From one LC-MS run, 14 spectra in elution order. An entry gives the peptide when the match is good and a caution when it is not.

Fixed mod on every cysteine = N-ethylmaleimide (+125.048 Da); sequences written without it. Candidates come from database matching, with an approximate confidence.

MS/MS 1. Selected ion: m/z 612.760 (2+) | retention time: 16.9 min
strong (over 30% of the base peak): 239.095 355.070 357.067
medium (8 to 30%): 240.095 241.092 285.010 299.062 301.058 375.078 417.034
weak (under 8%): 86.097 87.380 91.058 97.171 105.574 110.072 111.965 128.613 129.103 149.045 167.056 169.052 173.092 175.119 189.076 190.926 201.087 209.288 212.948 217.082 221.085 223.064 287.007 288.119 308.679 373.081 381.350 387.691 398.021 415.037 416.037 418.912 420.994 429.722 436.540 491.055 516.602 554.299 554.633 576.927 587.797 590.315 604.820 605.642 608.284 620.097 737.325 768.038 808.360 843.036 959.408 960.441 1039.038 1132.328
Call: AESEAESQAM[+15.9949]R
Match probability: 55%
Explained peaks:
a2 173.09
y1 175.12
b2 201.09
b3 288.12
y5 608.28
y6 737.33
y7 808.36
y9-CH4SO 960.44

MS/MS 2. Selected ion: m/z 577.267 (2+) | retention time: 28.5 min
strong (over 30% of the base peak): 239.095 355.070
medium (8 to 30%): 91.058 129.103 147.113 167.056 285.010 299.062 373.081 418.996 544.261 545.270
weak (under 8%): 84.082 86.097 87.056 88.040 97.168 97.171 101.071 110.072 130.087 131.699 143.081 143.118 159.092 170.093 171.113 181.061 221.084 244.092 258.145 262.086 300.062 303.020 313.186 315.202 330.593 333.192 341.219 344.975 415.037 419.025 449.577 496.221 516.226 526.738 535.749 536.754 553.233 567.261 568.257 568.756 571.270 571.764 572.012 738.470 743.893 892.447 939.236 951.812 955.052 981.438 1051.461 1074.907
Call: none found

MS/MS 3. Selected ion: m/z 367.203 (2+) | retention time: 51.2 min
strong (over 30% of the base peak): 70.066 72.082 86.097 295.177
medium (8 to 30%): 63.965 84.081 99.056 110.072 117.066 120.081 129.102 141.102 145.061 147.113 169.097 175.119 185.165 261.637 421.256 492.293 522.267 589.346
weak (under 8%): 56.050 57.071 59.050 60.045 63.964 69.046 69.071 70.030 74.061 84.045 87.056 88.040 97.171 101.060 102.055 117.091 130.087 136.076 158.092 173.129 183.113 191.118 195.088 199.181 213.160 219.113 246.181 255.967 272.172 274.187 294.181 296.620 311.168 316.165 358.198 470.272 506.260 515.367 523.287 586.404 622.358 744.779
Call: GSPAFVR
Match probability: 80%
Explained peaks:
imm. S 60.05
imm. P 70.07
imm. V 72.08
a2 117.07
imm. F 120.08
internal-PA-CO 141.10
b2 145.06
y1-NH3 158.09
internal-PA 169.10
y1 175.12
internal-AF-CO 191.12
internal-AF 219.11
y2 274.19
y5^2 295.18
internal-PAF 316.17
prec-H2O^2 358.20
y3 421.26
y4 492.29
y5 589.35

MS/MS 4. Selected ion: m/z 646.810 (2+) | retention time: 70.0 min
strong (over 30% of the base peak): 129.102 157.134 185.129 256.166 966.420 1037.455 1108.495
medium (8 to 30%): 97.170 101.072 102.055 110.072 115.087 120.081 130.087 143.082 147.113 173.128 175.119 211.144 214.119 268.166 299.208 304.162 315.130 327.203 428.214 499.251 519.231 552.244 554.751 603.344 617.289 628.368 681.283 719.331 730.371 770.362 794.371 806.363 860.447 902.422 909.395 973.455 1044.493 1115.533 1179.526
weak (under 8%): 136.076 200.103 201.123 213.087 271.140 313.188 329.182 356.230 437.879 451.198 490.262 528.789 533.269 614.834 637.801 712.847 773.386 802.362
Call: AIAASSCSATSAK
Match probability: 55%
Explained peaks:
internal-AA-CO 115.09
y1-H2O 129.10
y1-NH3 130.09
internal-AA 143.08
y1 147.11
a2 157.13
b2 185.13
y2-NH3 201.12
b3 256.17
a4 299.21
b4 327.20
y10^2 519.23
y11^2 554.75
prec-H2O^2 637.80
y9 966.42
y10 1037.46
y11 1108.50

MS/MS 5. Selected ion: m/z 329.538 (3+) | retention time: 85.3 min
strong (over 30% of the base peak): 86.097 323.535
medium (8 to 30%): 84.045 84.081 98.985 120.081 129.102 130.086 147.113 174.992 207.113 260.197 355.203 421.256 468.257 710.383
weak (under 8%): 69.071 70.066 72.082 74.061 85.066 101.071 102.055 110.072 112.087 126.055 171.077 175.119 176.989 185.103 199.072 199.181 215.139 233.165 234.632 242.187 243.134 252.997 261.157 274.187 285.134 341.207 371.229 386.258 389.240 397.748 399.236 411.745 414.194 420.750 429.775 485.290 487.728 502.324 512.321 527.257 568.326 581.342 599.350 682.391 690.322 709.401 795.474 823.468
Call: QSLRLELK
Match probability: 98%
Explained peaks:
y1^2 74.06
imm. E-H2O 84.05
imm. K-NH3 84.08
imm. L/I 86.10
a1 101.07
imm. E 102.06
imm. R-NH3 112.09
y1-H2O 129.10
y1-NH3 130.09
y1 147.11
b2-NH3 199.07
internal-LE-CO 215.14
b4-NH3^2 234.63
y2-H2O 242.19
internal-LE 243.13
y2 260.20
prec-H2O^3 323.54
b6-H2O^2 355.20
y3-H2O 371.23
y6^2 386.26
y3 389.24
internal-RLE 399.24
b7-H2O^2 411.75
b7^2 420.75
y7^2 429.78
b4-NH3 468.26
y4 502.32
internal-LRLE 512.32
b5-NH3 581.34
b6-H2O 709.40
b6-NH3 710.38
b7-NH3 823.47

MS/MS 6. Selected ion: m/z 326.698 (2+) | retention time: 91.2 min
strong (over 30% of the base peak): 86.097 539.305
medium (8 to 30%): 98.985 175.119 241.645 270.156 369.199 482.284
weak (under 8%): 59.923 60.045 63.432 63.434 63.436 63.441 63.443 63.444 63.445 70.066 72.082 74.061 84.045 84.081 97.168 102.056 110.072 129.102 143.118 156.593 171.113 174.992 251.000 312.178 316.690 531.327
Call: unknown

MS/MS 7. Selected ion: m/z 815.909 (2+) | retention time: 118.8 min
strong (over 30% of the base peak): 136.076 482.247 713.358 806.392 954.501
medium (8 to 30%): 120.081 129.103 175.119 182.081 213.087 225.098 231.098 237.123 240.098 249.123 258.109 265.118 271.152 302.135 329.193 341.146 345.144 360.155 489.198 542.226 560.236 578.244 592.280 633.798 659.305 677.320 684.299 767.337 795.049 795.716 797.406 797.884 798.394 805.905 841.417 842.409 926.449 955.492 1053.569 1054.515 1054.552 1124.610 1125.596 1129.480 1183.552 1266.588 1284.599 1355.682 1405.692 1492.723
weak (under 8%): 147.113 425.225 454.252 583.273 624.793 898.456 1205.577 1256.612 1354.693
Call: none found

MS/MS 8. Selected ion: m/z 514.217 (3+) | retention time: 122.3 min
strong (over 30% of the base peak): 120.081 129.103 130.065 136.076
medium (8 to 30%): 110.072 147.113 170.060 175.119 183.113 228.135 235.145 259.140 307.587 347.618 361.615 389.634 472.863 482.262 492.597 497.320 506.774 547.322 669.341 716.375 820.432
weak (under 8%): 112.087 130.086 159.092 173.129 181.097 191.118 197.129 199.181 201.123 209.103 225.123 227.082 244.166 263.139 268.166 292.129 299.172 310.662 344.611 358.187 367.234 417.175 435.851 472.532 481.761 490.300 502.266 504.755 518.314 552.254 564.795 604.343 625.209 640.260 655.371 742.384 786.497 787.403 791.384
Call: unidentified

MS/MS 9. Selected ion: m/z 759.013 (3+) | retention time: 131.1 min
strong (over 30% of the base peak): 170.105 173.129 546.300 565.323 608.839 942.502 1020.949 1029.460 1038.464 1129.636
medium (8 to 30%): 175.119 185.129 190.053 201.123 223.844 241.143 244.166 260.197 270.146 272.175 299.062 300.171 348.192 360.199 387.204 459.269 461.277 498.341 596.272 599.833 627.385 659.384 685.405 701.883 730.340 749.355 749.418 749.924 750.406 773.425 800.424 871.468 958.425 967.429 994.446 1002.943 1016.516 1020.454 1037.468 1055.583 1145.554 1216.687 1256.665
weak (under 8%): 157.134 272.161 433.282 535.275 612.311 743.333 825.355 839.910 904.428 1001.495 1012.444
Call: no peptide assigned

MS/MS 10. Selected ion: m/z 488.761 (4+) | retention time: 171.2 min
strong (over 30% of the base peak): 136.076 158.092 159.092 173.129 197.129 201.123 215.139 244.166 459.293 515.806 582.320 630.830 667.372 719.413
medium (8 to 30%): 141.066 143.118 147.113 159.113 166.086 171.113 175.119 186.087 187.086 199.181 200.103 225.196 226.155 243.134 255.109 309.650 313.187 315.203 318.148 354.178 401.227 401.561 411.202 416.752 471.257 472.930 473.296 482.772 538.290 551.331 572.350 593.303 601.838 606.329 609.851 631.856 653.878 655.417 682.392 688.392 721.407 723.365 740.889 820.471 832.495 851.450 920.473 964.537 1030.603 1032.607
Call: no reliable match
Some peaks fit a peptide that may have been co-isolated: NASVVM[+15.9949]AVAQLYHHVAPK/4 at m/z 488.51, with y1 147.11, b2 186.09, y2 244.17, y3 315.20, b5 471.26, y5 551.33, y6 688.39, y7 851.45, y8 964.54

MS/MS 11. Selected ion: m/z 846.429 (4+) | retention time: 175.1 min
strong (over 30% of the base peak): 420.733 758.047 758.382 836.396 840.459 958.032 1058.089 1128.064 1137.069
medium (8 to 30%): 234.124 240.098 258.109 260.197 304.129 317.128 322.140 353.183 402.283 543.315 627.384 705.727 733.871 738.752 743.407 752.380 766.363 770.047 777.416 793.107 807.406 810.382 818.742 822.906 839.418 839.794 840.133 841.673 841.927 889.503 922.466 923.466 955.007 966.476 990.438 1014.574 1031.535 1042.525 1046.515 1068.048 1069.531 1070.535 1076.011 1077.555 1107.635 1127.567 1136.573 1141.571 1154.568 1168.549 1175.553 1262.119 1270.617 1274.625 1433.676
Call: no peptide assigned

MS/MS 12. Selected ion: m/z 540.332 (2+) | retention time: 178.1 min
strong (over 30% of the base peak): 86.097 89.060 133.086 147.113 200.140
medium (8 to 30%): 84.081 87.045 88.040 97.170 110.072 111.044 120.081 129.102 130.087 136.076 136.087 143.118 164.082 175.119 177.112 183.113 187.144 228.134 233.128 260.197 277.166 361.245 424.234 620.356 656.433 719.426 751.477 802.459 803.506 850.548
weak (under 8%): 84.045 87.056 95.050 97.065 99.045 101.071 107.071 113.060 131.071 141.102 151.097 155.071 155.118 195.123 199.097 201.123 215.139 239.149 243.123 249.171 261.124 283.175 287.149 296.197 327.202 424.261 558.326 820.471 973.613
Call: STFKRVTIK
Match probability: 60%
Explained peaks:
imm. K-NH3 84.08
imm. L/I 86.10
imm. F 120.08
y1-H2O 129.10
y1-NH3 130.09
y1 147.11
y2 260.20
y3 361.25
b5 620.36
b6 719.43
b7-H2O 802.46
b7 820.47

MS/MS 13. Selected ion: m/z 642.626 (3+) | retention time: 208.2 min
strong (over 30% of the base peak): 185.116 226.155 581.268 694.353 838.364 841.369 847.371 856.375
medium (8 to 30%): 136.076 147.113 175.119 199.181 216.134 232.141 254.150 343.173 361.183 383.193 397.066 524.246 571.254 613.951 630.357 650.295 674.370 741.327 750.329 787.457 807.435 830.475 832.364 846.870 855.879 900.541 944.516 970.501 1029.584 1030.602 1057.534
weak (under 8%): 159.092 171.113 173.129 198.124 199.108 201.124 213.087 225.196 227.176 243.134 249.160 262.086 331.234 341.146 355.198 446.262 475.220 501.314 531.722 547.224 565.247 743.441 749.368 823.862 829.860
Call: no peptide assigned

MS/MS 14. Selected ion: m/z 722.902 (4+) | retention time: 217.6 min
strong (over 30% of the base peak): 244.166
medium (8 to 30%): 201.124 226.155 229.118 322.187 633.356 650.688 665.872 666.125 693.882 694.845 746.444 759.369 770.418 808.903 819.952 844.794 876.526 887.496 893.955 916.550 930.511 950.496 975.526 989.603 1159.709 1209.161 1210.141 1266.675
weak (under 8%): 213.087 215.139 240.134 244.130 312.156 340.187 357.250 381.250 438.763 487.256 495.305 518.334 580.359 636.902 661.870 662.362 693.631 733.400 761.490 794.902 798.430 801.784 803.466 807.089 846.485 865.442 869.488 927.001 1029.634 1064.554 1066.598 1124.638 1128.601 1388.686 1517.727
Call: unidentified

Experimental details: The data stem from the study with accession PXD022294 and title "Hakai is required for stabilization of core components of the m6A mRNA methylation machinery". The sample derives from Drosophila melanogaster. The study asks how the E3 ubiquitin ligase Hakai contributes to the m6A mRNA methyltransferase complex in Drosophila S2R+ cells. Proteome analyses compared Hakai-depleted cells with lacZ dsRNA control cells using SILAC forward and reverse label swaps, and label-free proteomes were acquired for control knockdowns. Sample details: strain: S2R+; material: cells; genotype: control knockdown (lacZ dsRNA). The proteins underwent trypsin digestion. The peptide ions were fragmented by HCD; the mass spectrometer was Q Exactive Plus.